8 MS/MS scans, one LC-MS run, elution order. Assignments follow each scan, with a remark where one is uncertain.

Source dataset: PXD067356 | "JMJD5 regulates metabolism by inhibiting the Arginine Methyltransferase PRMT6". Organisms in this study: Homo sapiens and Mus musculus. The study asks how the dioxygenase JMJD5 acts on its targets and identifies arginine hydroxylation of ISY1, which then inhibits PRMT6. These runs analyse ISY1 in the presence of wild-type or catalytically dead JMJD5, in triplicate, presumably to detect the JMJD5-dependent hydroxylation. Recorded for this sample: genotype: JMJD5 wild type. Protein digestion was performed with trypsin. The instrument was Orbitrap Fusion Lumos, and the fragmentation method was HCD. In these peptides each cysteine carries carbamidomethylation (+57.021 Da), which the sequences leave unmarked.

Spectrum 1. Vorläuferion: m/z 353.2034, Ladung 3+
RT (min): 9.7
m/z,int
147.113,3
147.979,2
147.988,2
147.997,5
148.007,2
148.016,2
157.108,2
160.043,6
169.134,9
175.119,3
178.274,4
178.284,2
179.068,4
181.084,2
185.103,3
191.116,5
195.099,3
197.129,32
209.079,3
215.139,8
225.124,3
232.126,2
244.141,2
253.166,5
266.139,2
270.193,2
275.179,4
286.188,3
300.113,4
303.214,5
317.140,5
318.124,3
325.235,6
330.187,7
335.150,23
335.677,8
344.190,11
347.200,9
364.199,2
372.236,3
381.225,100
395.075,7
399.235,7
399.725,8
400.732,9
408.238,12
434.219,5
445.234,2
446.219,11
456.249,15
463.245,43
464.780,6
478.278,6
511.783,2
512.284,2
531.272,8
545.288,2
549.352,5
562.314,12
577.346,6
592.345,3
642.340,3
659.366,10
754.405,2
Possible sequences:
1) EIRPVCRK (0.99)
Fragment ions:
y1	147.113
y2	303.214
y3	463.245
y3²⁺	232.126
y4	562.314
y5	659.366
y5²⁺	330.187
y6²⁺	408.238
y7²⁺	464.780
b3	399.235
b7²⁺	456.249
y2-NH3	286.188
y3-H2O	445.234
y3-NH3	446.219
y4-NH3	545.288
y5-NH3	642.340
y6-NH3²⁺	399.725
b2-H2O	225.124
b3-H2O	381.225
b3-H2O²⁺	191.116
b4-H2O	478.278
b5-H2O	577.346
a2	215.139
parent-H2O³⁺	347.200
internal-PV-CO	169.134
internal-PV	197.129
internal-IR	270.193
internal-CR	317.140

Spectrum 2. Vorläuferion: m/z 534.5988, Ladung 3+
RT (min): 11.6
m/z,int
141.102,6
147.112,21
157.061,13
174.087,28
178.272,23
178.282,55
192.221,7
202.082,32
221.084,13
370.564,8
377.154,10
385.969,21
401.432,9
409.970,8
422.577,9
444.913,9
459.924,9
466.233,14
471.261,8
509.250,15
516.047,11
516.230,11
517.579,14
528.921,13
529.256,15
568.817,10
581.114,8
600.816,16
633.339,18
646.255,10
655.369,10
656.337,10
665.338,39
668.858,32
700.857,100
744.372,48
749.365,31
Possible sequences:
1) NSAESEGM[Oxidation]RRAHIK (0.90)
Fragment ions:
y1	147.112
y10²⁺	600.816
y11²⁺	665.338
y12²⁺	700.857
y13²⁺	744.372
b2	202.082
y10-CH4SO²⁺	568.817
y11-CH4SO²⁺	633.339
y11-H2O²⁺	656.337
y12-CH4SO²⁺	668.858
a2	174.087
parent-NH3³⁺	528.921
parent-NH3³⁺+i	529.256

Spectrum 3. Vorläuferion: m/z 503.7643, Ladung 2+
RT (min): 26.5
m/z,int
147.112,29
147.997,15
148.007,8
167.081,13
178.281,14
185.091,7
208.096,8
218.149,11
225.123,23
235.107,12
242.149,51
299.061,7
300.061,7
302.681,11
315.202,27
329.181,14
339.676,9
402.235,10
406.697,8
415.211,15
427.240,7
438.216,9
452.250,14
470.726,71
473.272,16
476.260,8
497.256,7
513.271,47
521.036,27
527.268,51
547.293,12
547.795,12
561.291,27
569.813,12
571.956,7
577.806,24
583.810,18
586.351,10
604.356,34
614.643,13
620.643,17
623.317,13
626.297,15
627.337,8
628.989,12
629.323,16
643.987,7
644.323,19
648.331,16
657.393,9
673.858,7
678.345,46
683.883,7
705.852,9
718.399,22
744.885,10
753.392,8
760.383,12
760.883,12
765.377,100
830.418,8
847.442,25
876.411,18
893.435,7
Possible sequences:
1) LQSPESFAK (0.99)
Fragment ions:
y1	147.112
y2	218.149
y4	452.250
y6	678.345
y6²⁺	339.676
y7	765.377
y8	893.435
b2	242.149
b3	329.181
y8-NH3	876.411
y8-H2O²⁺	438.216
b2-NH3	225.123

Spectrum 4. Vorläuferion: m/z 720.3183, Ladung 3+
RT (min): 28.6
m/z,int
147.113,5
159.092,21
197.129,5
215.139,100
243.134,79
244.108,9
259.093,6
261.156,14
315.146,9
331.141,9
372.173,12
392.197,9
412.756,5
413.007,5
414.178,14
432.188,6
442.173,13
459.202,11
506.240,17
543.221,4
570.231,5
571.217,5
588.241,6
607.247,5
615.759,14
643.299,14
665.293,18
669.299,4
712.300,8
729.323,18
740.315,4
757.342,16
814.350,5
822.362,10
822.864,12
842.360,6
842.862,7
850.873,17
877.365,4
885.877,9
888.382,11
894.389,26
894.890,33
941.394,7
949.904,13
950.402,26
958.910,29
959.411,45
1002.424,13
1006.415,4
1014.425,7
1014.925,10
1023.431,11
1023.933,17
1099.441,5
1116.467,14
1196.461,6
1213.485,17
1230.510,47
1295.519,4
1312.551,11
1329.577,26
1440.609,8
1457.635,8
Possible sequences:
1) LEESGWQVNNNMNHNMNK (0.99)
Fragment ions:
y1	147.113
y2	261.156
y3	392.197
y4	506.240
y5	643.299
y6	757.342
y7	888.382
y8	1002.424
y9	1116.467
y10	1230.510
y10²⁺	615.759
y11	1329.577
y11²⁺	665.293
y12	1457.635
y12²⁺	729.323
y13²⁺	822.362
y14²⁺	850.873
y15²⁺	894.389
y16²⁺	958.910
y17²⁺	1023.431
b2	243.134
b3	372.173
b16²⁺	949.904
y6-NH3	740.315
y9-NH3	1099.441
y10-NH3	1213.485
y10-NH3²⁺	607.247
y11-NH3	1312.551
y12-NH3	1440.609
y14-NH3²⁺	842.360
y15-NH3²⁺	885.877
y16-NH3²⁺	950.402
y17-H2O²⁺	1014.425
y17-NH3²⁺	1014.925
b16-NH3²⁺	941.394
a2	215.139
internal-GW	244.108
internal-EE	259.093
internal-WQ	315.146
internal-SGW	331.141
internal-SGWQ	459.202
W immonium	159.092
y13²⁺+i	822.864
y14-NH3²⁺+i	842.862
y15²⁺+i	894.890
y16²⁺+i	959.411
y17²⁺+i	1023.933

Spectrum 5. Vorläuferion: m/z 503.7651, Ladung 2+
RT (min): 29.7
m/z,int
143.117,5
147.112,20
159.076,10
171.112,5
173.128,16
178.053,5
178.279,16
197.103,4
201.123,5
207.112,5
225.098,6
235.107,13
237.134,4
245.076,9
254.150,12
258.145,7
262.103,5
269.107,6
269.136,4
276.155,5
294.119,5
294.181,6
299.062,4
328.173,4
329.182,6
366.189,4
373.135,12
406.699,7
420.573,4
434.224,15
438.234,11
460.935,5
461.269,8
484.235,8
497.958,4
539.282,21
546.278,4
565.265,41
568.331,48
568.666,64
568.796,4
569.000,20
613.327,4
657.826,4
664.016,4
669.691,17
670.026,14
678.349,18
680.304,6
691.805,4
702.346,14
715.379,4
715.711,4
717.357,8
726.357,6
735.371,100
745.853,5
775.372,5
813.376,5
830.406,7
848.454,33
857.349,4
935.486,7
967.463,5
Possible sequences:
1) ASLGIMGTEK (0.99)
Fragment ions:
y1	147.112
y2	276.155
y4	434.224
y5	565.265
y6	678.349
y7	735.371
y8	848.454
y9	935.486
b2	159.076
b4	329.182
y2-H2O	258.145
y7-H2O	717.357
b3-H2O	254.150

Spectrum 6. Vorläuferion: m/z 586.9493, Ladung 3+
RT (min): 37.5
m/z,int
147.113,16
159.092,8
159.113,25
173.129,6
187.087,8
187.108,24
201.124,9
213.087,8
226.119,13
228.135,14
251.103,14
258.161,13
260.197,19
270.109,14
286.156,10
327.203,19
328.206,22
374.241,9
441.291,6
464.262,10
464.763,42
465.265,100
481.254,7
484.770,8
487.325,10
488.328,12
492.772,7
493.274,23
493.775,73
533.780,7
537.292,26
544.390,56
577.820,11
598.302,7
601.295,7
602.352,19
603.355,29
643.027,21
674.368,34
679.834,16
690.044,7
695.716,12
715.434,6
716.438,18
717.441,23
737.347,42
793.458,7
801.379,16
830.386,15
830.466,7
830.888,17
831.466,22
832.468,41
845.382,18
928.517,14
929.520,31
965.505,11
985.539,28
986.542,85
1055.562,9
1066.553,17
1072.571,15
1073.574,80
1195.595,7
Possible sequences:
1) VWDYETGDFERTLK (0.90)
Fragment ions:
y1	147.113
y2	260.197
y6	793.458
y8	965.505
y9	1066.553
y9²⁺	533.780
y10	1195.595
y10²⁺	598.302
y11²⁺	679.834
y12²⁺	737.347
y13²⁺	830.386
b2	286.156
a2	258.161
W immonium	159.092
y13²⁺+i	830.888
Likely also present: VSGPDLDLNLK, 2+, precursor 585.82. Ions: b2 187.108, y3 374.241, y4 487.325, y5 602.352, y6 715.434, y7 830.466

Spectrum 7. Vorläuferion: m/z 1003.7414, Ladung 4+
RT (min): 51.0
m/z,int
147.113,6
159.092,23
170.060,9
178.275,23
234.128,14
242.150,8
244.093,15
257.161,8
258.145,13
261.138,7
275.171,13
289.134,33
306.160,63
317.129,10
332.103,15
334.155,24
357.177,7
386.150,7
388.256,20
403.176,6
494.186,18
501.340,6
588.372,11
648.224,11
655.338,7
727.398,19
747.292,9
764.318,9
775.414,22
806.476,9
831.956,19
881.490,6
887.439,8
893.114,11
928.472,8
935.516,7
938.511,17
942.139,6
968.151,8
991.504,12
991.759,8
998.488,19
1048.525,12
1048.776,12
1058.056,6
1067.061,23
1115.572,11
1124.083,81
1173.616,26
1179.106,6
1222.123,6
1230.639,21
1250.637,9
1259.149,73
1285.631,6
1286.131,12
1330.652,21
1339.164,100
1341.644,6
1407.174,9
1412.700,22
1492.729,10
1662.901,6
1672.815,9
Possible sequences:
1) DAGLGQLATMAGIDQSDFQLLGHPQMTSTVSNPPKEEK (0.60)
Fragment ions:
y1	147.113
y6	727.398
y8	928.472
y15	1672.815
y23²⁺	1285.631
y25²⁺	1407.174
b3	244.093
b4	357.177
b7	655.338
y2-H2O	258.145
y23²⁺+i	1286.131

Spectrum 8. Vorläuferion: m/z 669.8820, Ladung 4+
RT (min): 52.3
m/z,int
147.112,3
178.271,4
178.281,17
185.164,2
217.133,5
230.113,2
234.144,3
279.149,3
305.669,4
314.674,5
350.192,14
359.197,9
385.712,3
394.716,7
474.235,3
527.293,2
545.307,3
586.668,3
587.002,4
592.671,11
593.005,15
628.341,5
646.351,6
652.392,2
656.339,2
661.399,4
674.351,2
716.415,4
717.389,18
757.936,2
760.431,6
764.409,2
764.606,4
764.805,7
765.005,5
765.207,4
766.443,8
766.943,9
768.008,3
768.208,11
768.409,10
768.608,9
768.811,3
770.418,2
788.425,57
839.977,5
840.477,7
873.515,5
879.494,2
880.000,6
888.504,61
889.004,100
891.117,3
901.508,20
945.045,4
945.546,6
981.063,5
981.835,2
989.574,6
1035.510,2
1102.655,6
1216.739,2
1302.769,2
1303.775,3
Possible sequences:
1) RSSLTTAALPFTQSILTQVGRTLSK (0.99)
Fragment ions:
y1	147.112
y2	234.144
y6	661.399
y9	989.574
y10	1102.655
y12	1302.769
y14²⁺	766.443
y15²⁺	839.977
y16²⁺	888.504
y16³⁺	592.671
y17²⁺	945.045
b5	545.307
b6	646.351
b7	717.389
b7²⁺	359.197
b8	788.425
b8²⁺	394.716
b9	901.508
y14-NH3²⁺	757.936
y16-H2O²⁺	879.494
b5-H2O	527.293
b6-H2O	628.341
b6-H2O²⁺	314.674
b7-H2O²⁺	350.192
b8-H2O	770.418
b8-H2O²⁺	385.712
a8	760.431
a9	873.515
internal-TQ	230.113
internal-PFTQ	474.235
internal-PFTQSI	674.351
y16³⁺+i	593.005
y14²⁺+i	766.943
y15²⁺+i	840.477
y16²⁺+i	889.004
y17²⁺+i	945.546
y12+i	1303.775